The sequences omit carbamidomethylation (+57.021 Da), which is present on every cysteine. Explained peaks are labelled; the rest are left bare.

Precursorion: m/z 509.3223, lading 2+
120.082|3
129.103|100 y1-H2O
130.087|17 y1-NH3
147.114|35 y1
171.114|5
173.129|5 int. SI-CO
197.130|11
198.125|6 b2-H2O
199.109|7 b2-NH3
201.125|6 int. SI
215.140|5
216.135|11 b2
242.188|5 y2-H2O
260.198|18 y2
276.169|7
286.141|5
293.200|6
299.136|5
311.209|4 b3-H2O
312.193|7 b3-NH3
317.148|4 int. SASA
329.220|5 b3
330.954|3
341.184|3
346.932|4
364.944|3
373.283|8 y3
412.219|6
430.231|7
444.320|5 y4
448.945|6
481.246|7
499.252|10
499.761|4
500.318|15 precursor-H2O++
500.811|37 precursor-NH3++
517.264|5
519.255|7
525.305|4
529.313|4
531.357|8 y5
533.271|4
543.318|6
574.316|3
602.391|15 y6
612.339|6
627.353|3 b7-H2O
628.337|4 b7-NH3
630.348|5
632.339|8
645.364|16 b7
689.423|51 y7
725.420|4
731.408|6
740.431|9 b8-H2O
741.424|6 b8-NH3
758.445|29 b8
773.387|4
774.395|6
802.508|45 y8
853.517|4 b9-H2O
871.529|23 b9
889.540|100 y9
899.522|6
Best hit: KSISASALLK [firm]
PTMs: none; Formula: C45H84N12O14; Calculated mass: 1016.6230 Da; Mass error: +6.9 ppm; Explained intensity: 78%; From protein: Protein MCM10 homolog (MCM10, Q7L590); Position in protein: 554-563; Protein's organism: Homo sapiens; Precursor neutral mass: 1016.630 Da; Order taken from the database: none

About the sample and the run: Organism(s): Homo sapiens. Fragmentation mode: HCD.